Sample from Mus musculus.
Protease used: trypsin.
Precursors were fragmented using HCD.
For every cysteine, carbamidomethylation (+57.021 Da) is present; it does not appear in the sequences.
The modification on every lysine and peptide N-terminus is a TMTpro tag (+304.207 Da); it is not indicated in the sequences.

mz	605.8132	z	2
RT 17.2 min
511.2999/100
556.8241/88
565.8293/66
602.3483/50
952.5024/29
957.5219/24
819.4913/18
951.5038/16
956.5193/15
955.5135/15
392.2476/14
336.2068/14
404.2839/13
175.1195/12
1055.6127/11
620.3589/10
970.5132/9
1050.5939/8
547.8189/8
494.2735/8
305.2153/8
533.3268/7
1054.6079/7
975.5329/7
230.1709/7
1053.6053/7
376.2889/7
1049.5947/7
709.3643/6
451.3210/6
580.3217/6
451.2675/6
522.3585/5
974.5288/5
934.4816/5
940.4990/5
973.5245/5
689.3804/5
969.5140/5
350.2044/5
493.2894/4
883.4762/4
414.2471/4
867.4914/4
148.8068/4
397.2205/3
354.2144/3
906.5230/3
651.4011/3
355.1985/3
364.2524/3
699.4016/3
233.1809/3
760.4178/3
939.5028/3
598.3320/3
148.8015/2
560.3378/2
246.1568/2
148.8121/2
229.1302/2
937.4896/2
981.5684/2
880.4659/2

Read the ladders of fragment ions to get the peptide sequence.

Precursor m/z 605.8132 at 2+ works out to 1209.612 Da neutral mass.

With water plus a proton (19.018) as the starting point, the y ladder from the C-terminus reads:
y1 175.1195: +156.1017 = R
y2 246.1568: +71.0373 = A
y4 414.2471: +168.0903 = perhaps A + P (order unknown)
y5 511.2999: +97.0528 = P
MH+ - last y ion: 699.32 = a gap that this step does not resolve

With a proton (1.007) as the starting point, the b ladder from the N-terminus reads:
b1 404.2839: +403.2766 = V with the terminal +304.21
b2 533.3268: +129.0429 = E

b 533.3268 plus y 511.2999 differs from the neutral mass plus two protons by 167.00 = S(+79.97)

Result: VES[Phospho]P[gap 168.0903]AR, incomplete where a mass is shown.

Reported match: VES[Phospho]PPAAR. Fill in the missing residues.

168.0903 Da is PA, whose residues add up to 168.090.
Peptide mass: 1209.608 Da (calculated).

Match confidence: 99%
Marked peaks:
* 175.1195 = y1+
* 229.1302 = y2-NH3+
* 246.1568 = y2+
* 305.2153 = cleaved tag
* 376.2889 = a1+
* 397.2205 = y4-NH3+
* 404.2839 = b1+
* 414.2471 = y4+
* 494.2735 = y5-NH3+
* 511.2999 = y5+
* 533.3268 = b2+
* 556.8241 = prec-H3PO4++
* 580.3217 = y6-H3PO4+
* 602.3483 = b3-H3PO4+
* 699.4016 = b4-H3PO4+
* 709.3643 = y7-H3PO4+
* 867.4914 = b6-H3PO4+